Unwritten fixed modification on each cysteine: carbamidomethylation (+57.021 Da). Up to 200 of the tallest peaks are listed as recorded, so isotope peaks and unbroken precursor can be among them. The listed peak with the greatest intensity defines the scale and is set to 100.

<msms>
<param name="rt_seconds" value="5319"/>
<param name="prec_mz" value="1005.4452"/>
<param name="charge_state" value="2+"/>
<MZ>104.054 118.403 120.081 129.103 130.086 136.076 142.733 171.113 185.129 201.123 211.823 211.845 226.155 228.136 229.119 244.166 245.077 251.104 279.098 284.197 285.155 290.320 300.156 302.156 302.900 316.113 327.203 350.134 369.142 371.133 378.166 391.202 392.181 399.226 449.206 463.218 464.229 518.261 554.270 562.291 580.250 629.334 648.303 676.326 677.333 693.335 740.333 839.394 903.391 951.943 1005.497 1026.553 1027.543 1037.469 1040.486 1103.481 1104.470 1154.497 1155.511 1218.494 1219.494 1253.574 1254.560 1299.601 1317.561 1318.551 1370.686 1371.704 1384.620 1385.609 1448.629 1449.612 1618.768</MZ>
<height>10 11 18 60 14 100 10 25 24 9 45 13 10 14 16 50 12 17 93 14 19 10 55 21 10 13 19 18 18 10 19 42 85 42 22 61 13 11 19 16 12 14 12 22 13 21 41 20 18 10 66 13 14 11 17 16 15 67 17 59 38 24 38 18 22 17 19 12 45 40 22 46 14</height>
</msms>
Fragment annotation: 244.166 [y2], 391.202 [y3], 554.270 [y4], 740.333 [y6], 903.391 [y7], 1103.481 [y9], 1218.494 [y10], 1317.561 [y11], 1448.629 [y12], 279.098 [b2], 392.181 [b3], 463.218 [b4], 562.291 [b5], 693.335 [b6], 129.103 [y1-H2O], 130.086 [y1-NH3], 226.155 [y2-H2O], 327.203 [y3-CH4SO], 676.326 [y6-CH4SO], 839.394 [y7-CH4SO], 1154.497 [y10-CH4SO], 1253.574 [y11-CH4SO], 1384.620 [y12-CH4SO], 251.104 [a2], 171.113 [internal-AV], 185.129 [internal-IA], 201.123 [internal-DI-CO], 229.119 [internal-DI], 245.077 [internal-DE], 284.197 [internal-IAV], 300.156 [internal-DIA], 302.156 [internal-AVM], 316.113 [internal-DEA], 350.134 [internal-YGE], 399.226 [internal-DIAV], 104.054 [immonium M], 136.076 [immonium Y], 677.333 [y6-CH4SO+i], 1219.494 [y10+i]
Shortlist:
  YDIAVMVDEAYGEYM[+15.9949]PK [99%]
Matched intensity: 66%; Species: Clostridioides difficile; Observed mass: 2008.876 Da

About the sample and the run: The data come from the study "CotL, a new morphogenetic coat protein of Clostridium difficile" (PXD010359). The sample originates from Clostridioides difficile 630. The sample: strain: 630; material: spores; extract: total spore proteins, urea 8 M. enzyme=trypsin. The measurements used Q Exactive HF as the mass spectrometer and HCD for fragmentation.